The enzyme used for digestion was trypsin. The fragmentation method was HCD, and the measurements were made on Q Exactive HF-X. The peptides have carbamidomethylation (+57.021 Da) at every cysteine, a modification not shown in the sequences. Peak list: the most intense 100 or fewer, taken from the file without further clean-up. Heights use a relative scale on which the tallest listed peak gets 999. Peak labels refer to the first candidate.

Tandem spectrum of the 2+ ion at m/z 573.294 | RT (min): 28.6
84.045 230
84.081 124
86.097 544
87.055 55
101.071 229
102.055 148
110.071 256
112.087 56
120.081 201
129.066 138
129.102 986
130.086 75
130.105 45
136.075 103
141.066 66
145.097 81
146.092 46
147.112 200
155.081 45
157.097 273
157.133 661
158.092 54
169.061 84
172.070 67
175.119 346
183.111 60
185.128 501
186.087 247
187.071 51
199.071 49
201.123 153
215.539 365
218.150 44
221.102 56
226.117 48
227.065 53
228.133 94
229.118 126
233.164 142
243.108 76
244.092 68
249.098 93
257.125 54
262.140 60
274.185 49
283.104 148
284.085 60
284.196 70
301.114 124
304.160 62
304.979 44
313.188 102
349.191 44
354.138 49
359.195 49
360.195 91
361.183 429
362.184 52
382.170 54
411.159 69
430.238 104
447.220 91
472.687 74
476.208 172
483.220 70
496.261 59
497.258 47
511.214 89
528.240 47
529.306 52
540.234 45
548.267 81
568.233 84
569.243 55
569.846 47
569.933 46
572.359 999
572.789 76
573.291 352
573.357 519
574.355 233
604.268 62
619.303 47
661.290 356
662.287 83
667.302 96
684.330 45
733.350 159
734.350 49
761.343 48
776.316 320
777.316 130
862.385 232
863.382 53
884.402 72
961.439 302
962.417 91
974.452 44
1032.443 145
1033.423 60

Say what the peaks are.
immonium E-H2O = 84.045, immonium K-NH3 = 84.081, immonium L/I = 86.097, immonium N = 87.055, immonium E = 102.055, y1-H2O = 129.102, y1-NH3 = 130.086, y1-H2O M+1 = 130.105, y1 = 147.112, a2 = 157.133, b2 = 185.128, y2 = 262.140, b3 = 284.196, internal-NAD = 301.114, y4 = 447.220, y5 = 548.267, p 2+ = 573.291, y6 = 619.303, y7 = 733.350, y7 M+1 = 734.350, y8 = 862.385, y8 M+1 = 863.382

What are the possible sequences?
AIVENATNADK
Conf.: 0.99
Alternatives: none